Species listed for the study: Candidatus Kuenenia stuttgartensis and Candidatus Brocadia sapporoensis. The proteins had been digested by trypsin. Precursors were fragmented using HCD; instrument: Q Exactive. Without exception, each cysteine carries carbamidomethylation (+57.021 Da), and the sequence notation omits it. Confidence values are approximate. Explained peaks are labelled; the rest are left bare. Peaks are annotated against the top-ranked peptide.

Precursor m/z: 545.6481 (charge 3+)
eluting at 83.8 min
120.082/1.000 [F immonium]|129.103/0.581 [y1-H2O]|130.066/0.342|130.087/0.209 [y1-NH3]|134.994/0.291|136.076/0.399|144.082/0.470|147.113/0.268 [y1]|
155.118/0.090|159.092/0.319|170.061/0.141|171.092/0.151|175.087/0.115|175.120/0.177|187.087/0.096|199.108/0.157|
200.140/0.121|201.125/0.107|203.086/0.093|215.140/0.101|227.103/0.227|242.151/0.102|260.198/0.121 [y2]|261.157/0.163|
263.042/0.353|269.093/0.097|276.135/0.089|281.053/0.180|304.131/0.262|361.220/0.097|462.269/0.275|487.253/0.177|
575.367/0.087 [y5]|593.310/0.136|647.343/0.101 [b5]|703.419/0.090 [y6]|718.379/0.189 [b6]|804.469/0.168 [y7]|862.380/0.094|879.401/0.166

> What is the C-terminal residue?
K (lysine).

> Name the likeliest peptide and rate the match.
KIEEFAITQMALLK - almost certain

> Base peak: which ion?
The ion F immonium gives the peak at m/z 120.082; it corresponds to the immonium ion of phenylalanine.